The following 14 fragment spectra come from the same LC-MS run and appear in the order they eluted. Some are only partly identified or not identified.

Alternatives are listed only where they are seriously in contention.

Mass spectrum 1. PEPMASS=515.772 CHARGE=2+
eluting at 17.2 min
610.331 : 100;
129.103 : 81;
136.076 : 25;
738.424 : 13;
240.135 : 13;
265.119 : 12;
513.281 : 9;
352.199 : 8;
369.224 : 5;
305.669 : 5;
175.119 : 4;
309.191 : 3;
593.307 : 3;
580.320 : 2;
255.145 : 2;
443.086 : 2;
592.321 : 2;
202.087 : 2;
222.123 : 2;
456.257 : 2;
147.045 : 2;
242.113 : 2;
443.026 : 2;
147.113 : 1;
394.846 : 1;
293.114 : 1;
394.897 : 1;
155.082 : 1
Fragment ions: nothing assigned
Best match: no peptide assigned

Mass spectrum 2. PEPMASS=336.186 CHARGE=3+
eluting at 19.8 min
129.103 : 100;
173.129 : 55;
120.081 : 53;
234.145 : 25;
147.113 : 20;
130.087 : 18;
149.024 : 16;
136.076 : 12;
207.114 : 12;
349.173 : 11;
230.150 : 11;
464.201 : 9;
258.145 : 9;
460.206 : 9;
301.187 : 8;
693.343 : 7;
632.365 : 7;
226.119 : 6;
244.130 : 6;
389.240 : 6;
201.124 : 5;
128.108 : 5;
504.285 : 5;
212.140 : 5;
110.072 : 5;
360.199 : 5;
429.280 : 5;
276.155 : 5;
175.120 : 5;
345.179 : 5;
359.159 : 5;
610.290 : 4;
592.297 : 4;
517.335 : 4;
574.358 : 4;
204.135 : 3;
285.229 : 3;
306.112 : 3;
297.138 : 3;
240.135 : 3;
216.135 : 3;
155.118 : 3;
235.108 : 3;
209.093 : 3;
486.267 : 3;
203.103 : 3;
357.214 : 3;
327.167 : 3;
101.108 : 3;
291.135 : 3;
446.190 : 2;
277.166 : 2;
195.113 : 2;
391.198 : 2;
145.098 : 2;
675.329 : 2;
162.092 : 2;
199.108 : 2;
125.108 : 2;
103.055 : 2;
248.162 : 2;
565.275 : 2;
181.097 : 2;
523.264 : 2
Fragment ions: nothing assigned
Best match: unknown

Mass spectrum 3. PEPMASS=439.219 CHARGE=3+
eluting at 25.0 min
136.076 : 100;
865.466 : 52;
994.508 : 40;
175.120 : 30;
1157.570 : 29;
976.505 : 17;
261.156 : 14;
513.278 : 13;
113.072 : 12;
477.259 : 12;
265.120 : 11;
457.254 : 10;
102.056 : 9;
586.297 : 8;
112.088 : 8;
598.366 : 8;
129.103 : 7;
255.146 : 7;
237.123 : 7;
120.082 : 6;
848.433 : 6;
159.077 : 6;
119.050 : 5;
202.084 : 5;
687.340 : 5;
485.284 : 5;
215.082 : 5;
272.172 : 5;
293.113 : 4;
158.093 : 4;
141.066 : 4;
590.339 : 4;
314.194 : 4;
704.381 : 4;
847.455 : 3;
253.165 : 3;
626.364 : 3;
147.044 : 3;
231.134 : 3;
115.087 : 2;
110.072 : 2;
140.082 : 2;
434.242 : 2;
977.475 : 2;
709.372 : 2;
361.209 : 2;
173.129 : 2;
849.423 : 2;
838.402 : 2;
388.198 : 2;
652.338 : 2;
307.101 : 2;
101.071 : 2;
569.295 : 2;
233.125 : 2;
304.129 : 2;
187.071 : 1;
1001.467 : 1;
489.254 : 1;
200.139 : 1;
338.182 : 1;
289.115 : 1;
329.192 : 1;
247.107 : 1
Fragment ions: 175.120 is y1+ +R, 361.209 is y5++, 865.466 is y7+ +GS, 994.508 is y8+ +E, 1157.570 is y9+ +Y, 159.077 is b2+ +GT, 158.093 is y1-NH3+, 314.194 is y2-NH3+, 477.259 is y3-NH3+, 590.339 is y4-NH3+, 704.381 is y5-NH3+, 847.455 is y7-H2O+, 848.433 is y7-NH3+, 976.505 is y8-H2O+, 977.475 is y8-NH3+, 141.066 is b2-H2O+, 304.129 is b3-H2O+, 187.071 is internal EG, 202.084 is internal SN, 237.123 is internal TY-CO, 247.107 is internal TY-H2O, 265.120 is internal TY, 293.113 is internal YE, 102.056 is E immonium, 112.088 is R-NH3 immonium, 136.076 is Y immonium
Best match: GTYEGSNIYRR
Match probability: 90%

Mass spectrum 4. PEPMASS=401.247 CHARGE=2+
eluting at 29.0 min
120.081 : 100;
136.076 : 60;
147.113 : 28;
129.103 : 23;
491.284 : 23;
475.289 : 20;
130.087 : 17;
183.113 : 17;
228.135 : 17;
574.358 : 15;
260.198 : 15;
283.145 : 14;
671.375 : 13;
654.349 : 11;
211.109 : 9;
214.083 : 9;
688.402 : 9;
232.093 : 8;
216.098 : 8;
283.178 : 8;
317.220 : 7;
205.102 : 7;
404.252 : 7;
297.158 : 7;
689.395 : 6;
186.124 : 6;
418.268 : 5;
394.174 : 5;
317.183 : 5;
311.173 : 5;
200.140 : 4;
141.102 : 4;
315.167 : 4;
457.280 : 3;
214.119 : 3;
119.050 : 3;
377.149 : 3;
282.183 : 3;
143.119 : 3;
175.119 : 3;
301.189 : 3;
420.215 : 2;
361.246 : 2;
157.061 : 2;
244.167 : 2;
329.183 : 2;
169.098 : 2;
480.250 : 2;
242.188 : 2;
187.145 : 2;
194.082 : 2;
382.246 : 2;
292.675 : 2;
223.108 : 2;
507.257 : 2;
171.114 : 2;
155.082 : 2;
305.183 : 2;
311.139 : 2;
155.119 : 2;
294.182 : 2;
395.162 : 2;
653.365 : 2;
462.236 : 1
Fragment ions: 147.113 is y1+ +K, 260.198 is y2+ +I, 361.246 is y3+ +T, 475.289 is y4+ +N, 574.358 is y5+ +V, 688.402 is y6+ +N, 228.135 is b2+ +LN, 129.103 is y1-H2O+, 130.087 is y1-NH3+, 242.188 is y2-H2O+, 457.280 is y4-H2O+, 671.375 is y6-NH3+, 211.109 is b2-NH3+, 200.140 is a2+, 297.158 is internal VNT-H2O, 311.173 is internal NTI-H2O, 315.167 is internal VNT, 329.183 is internal NTI
Best match: LNVNTIK
Match probability: 98%

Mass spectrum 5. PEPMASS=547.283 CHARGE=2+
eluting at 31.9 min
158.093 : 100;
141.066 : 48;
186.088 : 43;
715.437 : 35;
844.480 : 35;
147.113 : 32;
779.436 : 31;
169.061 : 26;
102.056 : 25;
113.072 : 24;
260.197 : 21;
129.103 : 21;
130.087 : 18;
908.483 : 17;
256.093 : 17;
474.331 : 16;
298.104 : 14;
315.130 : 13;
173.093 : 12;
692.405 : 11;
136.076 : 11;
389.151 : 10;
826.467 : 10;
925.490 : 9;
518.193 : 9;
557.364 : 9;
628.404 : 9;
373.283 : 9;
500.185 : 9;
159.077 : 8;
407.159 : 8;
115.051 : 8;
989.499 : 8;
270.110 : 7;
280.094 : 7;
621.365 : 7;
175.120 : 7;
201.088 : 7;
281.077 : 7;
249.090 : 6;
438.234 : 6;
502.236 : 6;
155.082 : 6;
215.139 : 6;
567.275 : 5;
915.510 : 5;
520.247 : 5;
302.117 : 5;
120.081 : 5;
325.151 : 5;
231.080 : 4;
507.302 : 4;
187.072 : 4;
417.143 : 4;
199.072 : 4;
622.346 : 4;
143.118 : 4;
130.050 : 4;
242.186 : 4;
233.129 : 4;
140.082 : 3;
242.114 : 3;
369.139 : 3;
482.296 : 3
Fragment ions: 147.113 is y1+ +K, 779.436 is y6+, 908.483 is y7+ +E, 186.088 is b2+ +NA, 315.130 is b3+ +E, 129.103 is y1-H2O+, 130.087 is y1-NH3+, 169.061 is b2-NH3+, 298.104 is b3-NH3+, 158.093 is a2+, 102.056 is E immonium, 136.076 is Y immonium
Best match: NAEQIVYEK
Match probability: 30%

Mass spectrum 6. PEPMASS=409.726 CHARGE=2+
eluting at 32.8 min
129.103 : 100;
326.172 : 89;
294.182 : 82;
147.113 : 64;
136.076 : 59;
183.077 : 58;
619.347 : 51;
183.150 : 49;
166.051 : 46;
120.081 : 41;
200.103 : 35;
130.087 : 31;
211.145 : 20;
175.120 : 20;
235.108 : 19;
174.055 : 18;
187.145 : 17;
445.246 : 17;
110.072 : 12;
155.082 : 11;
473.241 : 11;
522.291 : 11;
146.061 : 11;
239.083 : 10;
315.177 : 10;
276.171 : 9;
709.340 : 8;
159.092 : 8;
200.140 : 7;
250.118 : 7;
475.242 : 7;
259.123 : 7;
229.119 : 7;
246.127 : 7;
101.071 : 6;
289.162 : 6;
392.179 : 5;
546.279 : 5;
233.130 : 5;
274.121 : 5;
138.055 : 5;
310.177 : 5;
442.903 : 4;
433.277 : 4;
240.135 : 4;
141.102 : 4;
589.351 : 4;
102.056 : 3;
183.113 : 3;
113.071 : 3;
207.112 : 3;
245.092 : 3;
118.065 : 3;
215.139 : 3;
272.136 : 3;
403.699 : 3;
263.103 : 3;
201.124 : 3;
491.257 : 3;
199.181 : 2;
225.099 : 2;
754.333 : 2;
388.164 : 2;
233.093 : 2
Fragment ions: 147.113 is y1+ +K, 294.182 is y2+ +F, 522.291 is y4+ +ID, 619.347 is y5+ +P, 310.177 is y5++, 200.103 is b2+ +AQ, 129.103 is y1-H2O+, 130.087 is y1-NH3+, 276.171 is y2-H2O+, 392.179 is y3-NH3+, 183.077 is b2-NH3+, 326.172 is internal PID, 473.241 is internal PIDF, 101.071 is Q immonium, 120.081 is F immonium
Best match: AQPIDFK
Match probability: 45%

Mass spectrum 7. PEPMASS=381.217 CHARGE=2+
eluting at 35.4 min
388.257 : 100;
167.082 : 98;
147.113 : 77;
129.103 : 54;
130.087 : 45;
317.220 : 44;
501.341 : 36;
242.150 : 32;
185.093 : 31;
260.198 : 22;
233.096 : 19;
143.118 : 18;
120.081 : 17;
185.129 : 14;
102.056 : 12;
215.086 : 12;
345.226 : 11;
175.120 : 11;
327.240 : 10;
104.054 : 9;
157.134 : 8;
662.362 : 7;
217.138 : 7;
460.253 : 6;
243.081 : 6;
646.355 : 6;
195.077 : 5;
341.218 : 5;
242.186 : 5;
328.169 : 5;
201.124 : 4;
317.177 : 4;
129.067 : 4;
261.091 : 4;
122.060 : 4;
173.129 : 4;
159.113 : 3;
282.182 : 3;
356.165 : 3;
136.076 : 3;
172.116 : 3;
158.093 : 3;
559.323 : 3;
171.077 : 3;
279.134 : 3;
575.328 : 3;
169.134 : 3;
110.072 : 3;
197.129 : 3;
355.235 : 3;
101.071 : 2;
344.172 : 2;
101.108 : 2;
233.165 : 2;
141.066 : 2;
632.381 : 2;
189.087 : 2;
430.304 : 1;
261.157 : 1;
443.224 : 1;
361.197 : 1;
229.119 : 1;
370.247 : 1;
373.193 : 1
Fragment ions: 147.113 is y1+ +K, 260.198 is y2+ +L, 317.220 is y3+ +G, 388.257 is y4+ +A, 501.341 is y5+ +I, 632.381 is y6+ +M, 261.091 is b2+ +EM, 129.103 is y1-H2O+, 130.087 is y1-NH3+, 242.186 is y2-H2O+, 370.247 is y4-H2O+, 243.081 is b2-H2O+, 356.165 is b3-H2O+, 102.056 is a1+, 233.096 is a2+, 101.071 is internal AG-CO, 129.067 is internal AG, 157.134 is internal IA-CO, 185.129 is internal IA, 242.150 is internal IAG, 355.235 is internal IAGL, 373.193 is internal MIAG, 101.108 is K immonium, 104.054 is M immonium
Best match: EMIAGLK
Match probability: 95%

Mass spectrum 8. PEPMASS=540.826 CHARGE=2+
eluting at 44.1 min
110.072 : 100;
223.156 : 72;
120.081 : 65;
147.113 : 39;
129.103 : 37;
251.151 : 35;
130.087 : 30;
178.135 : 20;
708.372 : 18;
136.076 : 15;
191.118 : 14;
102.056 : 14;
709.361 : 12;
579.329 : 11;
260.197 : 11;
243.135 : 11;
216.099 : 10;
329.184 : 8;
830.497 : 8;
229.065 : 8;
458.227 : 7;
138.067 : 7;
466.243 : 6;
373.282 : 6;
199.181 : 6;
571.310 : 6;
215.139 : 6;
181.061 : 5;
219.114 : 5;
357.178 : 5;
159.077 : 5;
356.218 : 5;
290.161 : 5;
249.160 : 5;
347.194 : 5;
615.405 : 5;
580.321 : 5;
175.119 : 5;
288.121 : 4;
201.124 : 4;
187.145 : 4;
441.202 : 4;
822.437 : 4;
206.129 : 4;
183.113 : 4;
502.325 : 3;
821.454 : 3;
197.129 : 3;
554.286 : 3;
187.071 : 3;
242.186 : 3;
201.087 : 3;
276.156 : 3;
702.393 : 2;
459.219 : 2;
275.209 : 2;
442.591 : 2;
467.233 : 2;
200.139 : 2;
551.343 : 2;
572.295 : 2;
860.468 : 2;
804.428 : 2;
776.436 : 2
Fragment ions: nothing assigned
Best match: no reliable match

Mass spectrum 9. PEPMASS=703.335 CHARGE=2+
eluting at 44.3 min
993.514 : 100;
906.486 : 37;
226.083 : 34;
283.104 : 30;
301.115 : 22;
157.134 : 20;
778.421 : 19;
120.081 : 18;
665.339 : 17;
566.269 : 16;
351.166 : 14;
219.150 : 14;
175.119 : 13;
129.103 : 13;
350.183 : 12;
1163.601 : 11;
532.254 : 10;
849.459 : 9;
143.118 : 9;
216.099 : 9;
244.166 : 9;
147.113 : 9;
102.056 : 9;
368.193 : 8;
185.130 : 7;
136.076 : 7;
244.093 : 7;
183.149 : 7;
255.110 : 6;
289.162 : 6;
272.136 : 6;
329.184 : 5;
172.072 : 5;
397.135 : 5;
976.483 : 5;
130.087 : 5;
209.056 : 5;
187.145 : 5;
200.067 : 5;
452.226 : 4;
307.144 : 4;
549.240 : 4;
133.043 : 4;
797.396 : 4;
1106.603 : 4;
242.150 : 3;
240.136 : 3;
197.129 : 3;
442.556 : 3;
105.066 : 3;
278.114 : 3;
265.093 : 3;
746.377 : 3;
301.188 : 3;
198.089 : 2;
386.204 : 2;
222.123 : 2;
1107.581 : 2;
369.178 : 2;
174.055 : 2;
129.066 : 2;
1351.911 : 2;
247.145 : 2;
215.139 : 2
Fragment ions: nothing assigned
Best match: unidentified
A peptide near this m/z would explain some peaks: ENGISGALVNYNR (2+, m/z 703.86): 175.119 is y1+, 244.093 is b2+, 289.162 is y2+, 301.115 is b3+, 452.226 is y3+, 566.269 is y4+, 665.339 is y5+, 778.421 is y6+, 849.459 is y7+, 993.514 is y9+, 1106.603 is y10+

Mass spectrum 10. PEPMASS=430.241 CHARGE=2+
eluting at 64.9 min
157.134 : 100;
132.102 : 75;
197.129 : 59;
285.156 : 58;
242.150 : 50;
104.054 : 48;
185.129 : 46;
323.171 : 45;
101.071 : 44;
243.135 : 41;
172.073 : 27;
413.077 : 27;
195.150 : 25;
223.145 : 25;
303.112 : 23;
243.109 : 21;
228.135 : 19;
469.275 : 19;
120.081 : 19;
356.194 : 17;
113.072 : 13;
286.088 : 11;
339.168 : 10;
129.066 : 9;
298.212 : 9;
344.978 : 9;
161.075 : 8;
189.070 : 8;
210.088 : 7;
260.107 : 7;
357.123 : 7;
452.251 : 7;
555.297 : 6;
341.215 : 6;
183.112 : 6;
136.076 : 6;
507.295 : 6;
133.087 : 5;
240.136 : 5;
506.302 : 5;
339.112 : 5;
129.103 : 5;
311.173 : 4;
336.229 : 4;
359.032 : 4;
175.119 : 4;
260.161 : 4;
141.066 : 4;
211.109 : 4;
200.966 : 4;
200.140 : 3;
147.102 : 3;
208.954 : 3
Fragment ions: 132.102 is y1+ +L, 260.161 is y2+ +Q, 185.129 is b2+ +AL, 298.212 is b3+ +L, 469.275 is b5+ +NG, 242.150 is y2-H2O+, 243.135 is y2-NH3+, 452.251 is b5-NH3+, 157.134 is a2+, 285.156 is internal LNG, 303.112 is internal NGM, 101.071 is Q immonium, 104.054 is M immonium
Best match: ALLNGMQL
Match probability: 50%
Close rivals: AIINGMQL 20%

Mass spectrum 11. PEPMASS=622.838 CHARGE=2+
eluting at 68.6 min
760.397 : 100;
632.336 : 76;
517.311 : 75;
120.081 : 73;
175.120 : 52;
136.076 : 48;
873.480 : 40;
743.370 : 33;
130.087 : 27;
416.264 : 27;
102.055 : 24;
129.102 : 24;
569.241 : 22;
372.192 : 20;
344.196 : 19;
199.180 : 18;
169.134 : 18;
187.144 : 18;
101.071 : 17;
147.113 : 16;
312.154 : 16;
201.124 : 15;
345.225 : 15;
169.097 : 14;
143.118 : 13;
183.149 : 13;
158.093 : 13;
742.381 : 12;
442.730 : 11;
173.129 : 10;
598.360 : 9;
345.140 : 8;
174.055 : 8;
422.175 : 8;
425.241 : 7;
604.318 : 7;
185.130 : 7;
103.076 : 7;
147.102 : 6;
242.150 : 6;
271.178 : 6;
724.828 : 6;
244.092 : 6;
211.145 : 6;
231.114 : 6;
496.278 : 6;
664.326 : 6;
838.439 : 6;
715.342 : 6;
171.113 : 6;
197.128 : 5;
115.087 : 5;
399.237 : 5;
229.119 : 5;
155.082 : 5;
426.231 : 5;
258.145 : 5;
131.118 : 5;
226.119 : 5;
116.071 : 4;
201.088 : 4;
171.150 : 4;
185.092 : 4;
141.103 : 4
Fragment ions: 175.120 is y1+ +R, 345.225 is y3+ +GI, 416.264 is y4+ +A, 517.311 is y5+ +T, 632.336 is y6+ +D, 760.397 is y7+ +Q, 873.480 is y8+ +I, 372.192 is b3+ +[Gln->pyro-Glu]-QFI, 158.093 is y1-NH3+, 271.178 is y2-NH3+, 399.237 is y4-NH3+, 742.381 is y7-H2O+, 743.370 is y7-NH3+, 231.114 is a2+, 344.196 is a3+, 143.118 is internal GI-CO, 171.113 is internal GI, 242.150 is internal IQ, 244.092 is internal QD, 345.140 is internal QDT, 101.071 is Q immonium, 120.081 is F immonium
Best match: [Gln->pyro-Glu]-QFIIQDTAGIR
Match probability: 99%

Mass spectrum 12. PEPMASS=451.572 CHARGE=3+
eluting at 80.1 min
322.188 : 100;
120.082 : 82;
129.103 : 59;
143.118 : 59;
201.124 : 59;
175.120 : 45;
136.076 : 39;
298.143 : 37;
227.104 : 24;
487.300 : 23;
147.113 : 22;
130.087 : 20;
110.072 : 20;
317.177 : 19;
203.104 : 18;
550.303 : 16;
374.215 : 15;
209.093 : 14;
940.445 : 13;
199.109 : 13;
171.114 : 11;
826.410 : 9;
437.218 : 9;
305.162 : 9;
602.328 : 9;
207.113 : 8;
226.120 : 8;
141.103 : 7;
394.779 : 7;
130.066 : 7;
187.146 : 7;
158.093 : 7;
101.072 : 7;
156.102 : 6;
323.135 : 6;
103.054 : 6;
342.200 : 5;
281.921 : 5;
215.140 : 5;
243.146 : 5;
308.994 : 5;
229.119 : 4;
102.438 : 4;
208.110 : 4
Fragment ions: 175.120 is y1+ +R, 322.188 is y2+ +F, 437.218 is y3+ +D, 550.303 is y4+ +L, 826.410 is y6+ +FE, 940.445 is y7+ +N, 171.114 is b2+ +AV, 158.093 is y1-NH3+, 305.162 is y2-NH3+, 143.118 is a2+, 201.124 is internal LD-CO, 229.119 is internal LD, 243.146 is internal NK, 120.082 is F immonium
Best match: AVNKNFELDFR
Match probability: 98%

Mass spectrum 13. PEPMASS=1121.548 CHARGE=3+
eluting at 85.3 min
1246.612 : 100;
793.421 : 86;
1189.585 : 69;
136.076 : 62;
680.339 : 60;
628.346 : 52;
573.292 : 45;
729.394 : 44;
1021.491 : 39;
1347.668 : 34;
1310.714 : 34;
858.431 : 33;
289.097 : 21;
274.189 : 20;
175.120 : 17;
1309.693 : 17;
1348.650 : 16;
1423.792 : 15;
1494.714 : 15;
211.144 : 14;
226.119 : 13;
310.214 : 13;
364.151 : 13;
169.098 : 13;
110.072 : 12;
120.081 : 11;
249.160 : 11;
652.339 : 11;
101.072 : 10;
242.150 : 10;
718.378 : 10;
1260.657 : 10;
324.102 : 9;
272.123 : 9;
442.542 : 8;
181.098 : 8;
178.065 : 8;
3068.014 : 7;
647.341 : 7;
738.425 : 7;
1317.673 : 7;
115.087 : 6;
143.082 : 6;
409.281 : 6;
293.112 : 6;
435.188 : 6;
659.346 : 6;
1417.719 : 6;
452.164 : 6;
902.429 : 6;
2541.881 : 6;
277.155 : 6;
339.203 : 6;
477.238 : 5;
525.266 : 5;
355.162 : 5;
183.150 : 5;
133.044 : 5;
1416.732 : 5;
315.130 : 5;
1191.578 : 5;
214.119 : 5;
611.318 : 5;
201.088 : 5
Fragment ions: nothing assigned
Best match: unidentified
A peptide near this m/z would explain some peaks: AAAESLHIPLQEGVYC[Carbamidomethyl]QFTGPAYETPQEVR (3+, m/z 1121.21): 143.082 is b2+, 175.120 is y1+, 214.119 is b3+, 274.189 is y2+, 628.346 is y5+, 680.339 is b7+, 729.394 is y6+, 793.421 is b8+, 858.431 is y7+, 1021.491 is y8+, 1189.585 is y10+, 1246.612 is y11+, 1260.657 is b12+, 1317.673 is b13+, 1494.714 is y13+

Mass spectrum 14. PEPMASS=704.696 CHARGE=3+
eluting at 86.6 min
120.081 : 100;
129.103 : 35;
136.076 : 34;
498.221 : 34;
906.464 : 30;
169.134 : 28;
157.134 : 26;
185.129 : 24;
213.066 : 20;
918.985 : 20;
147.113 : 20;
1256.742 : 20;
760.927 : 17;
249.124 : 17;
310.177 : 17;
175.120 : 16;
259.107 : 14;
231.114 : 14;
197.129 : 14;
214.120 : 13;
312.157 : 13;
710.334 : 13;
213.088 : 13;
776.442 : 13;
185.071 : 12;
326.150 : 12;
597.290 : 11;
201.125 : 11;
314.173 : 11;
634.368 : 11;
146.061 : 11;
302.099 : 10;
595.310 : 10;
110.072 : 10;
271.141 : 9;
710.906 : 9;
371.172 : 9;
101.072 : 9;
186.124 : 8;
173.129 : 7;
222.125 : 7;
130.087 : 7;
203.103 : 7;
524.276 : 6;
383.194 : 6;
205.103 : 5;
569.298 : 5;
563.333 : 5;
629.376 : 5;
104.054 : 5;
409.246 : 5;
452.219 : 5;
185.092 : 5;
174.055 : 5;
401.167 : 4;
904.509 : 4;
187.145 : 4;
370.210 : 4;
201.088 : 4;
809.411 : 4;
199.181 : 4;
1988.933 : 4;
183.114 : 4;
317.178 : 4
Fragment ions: nothing assigned
Best match: no confident match

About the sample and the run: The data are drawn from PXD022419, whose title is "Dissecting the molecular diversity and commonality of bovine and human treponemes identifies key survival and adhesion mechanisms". The sample: organism: Treponema sp. T19; material: cell pellet. The protein sample was treated with trypsin for digestion. The instrument was Q Exactive.